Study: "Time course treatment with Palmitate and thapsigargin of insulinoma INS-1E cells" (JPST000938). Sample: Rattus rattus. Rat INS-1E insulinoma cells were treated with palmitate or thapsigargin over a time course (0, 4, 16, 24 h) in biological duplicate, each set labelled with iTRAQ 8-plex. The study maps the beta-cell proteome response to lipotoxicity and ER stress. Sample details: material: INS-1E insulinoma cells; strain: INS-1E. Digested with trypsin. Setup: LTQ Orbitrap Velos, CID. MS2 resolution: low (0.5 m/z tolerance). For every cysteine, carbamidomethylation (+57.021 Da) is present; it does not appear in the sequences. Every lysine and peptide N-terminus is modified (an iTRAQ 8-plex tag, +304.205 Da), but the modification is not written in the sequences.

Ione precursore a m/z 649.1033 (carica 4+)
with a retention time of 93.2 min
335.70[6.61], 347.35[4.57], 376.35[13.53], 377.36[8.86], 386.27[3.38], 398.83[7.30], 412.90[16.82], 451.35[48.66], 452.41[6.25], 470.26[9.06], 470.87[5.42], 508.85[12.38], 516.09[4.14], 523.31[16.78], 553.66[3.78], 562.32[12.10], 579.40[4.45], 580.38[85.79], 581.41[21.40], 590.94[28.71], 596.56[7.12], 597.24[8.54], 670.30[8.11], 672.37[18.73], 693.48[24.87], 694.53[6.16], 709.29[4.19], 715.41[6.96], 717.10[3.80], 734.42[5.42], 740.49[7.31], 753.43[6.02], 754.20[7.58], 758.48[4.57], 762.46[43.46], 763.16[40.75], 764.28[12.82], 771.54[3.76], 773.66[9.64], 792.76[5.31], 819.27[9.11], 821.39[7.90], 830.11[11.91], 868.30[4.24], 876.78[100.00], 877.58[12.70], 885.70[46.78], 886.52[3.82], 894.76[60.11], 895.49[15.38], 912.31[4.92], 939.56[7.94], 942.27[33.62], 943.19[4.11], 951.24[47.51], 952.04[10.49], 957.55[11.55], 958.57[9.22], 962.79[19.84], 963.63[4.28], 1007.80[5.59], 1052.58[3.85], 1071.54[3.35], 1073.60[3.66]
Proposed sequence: AFM(ox)TADLPNELIELLEK and a sodium ion in place of a proton (+21.982 Da), position not fixed by the fragments
Estimated confidence: 90%
Other contenders: none found
From protein: Clathrin heavy chain 1 (Cltc, P11442)
Fragment assignments: 347.35 is y3^2; 376.35 is b1; 451.35 is y1; 452.41 is y1+i; 523.31 is b2; 562.32 is y2-H2O; 580.38 is y2; 581.41 is y2+i; 670.30 is b3; 693.48 is y3; 694.53 is y3+i; 762.46 is y10^2 or b11^2; 771.54 is b4; 819.27 is y11^2 or b12^2; 876.78 is y12^2; 885.70 is b13-H2O^2; 894.76 is b13^2; 942.27 is b14-H2O^2; 951.24 is b14^2; 957.55 is y5; 962.79 is y14^2